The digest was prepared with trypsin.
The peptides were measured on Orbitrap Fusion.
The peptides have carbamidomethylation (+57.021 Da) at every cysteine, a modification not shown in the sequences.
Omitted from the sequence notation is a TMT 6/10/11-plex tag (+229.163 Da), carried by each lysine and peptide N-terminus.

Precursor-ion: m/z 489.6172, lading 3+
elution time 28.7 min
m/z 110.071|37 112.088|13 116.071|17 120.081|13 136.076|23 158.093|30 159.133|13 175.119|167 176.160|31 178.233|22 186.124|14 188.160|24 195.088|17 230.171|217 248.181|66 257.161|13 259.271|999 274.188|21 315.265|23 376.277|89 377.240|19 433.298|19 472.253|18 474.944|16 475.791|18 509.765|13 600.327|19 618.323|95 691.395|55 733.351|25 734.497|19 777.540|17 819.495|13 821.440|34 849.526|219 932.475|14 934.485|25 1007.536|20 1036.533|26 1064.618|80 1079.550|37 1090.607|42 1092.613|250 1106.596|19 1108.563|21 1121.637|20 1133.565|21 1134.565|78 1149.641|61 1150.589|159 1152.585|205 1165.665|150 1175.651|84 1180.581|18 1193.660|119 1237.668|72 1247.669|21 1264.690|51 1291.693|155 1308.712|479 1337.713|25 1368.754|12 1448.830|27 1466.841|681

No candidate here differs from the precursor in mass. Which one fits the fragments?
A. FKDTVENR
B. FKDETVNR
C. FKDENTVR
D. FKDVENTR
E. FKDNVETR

Select C (FKDENTVR).

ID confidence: near certain, 99%
Peak assignments: y1 (175.119) | y2 (274.188) | y5 (618.323) | y6 (733.351) | y7 (1090.607) | b1 (377.240) | b2 (734.497) | b3 (849.526) | b5 (1092.613) | b6 (1193.660) | y1-NH3 (158.093) | y2-NH3 (257.161) | y4-NH3 (472.253) | b6-H2O (1175.651) | a5 (1064.618) | a6 (1165.665) | parent (1466.841) | imm R-NH3 (112.088) | imm F (120.081) | whole tag (230.171)